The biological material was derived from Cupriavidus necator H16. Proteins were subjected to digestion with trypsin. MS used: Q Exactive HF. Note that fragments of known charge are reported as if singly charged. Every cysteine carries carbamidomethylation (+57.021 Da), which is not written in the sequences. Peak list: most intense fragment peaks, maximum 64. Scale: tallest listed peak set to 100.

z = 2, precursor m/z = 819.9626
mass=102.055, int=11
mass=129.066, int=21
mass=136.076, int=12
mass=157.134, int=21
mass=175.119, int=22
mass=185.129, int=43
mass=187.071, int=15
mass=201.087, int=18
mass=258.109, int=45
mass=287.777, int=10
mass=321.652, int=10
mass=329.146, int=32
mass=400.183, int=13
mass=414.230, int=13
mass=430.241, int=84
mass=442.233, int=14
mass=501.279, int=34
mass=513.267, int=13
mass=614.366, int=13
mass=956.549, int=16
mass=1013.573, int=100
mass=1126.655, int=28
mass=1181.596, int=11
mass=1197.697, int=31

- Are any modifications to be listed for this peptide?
  No, nothing to report.

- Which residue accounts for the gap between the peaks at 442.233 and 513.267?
  A gap of 71.034 fits alanine (A), residue mass 71.037.

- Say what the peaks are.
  {"y1": 175.119, "y4": 430.241, "y5": 501.279, "y6": 614.366, "y9": 956.549, "y10": 1013.573, "y11": 1126.655, "y12": 1197.697, "b2": 185.129, "b5": 442.233, "b6": 513.267, "a2": 157.134, "internal-AG": 129.066, "internal-GE": 187.071, "internal-EA": 201.087, "internal-AGE": 258.109, "internal-AAGE": 329.146, "immonium E": 102.055}

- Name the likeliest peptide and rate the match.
  LAAGEAIGTQLLAPTGR 0.99

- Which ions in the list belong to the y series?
  y1, y4, y5, y6, y9, y10, y11 and y12.

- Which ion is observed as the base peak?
  The ion y10 accounts for m/z 1013.573: the last 10 residues (GTQLLAPTGR), charge 1+.

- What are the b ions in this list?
  b2, b5 and b6.